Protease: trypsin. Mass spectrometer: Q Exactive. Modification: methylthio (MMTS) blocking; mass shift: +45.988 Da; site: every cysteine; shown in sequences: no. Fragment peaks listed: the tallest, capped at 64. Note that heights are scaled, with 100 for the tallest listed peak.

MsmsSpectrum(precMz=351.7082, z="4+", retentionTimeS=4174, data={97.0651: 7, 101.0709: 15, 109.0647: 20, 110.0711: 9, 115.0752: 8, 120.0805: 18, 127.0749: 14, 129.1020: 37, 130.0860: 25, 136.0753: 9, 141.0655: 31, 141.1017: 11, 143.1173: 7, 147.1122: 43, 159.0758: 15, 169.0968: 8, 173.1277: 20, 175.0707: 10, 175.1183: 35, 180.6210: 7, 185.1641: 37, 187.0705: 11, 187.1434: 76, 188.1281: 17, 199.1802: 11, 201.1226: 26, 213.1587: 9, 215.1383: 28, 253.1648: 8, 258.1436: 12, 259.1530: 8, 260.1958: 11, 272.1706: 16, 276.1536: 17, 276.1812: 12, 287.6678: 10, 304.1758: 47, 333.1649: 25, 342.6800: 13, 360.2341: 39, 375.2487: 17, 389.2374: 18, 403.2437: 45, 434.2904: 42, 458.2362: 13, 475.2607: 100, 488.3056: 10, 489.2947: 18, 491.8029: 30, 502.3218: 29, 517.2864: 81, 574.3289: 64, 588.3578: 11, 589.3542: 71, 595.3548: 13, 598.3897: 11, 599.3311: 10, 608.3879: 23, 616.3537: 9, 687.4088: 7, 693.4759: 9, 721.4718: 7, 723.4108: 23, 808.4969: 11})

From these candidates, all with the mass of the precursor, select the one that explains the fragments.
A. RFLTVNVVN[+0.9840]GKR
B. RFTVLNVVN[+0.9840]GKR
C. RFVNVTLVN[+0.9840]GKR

Candidate C, RFVNVTLVN[+0.9840]GKR.

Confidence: 99%
Fragment ions: imm. F (120.0805), y1 (175.1183), y3++ (180.6210), a2 (276.1812), y5++ (287.6678), b2 (304.1758), y3 (360.2341), a3 (375.2487), b3 (403.2437), y4-NH3 (458.2362), y4 (475.2607), a4 (489.2947), b4 (517.2864), y5 (574.3289), a5 (588.3578), b5-NH3 (599.3311), b5 (616.3537), y6 (687.4088)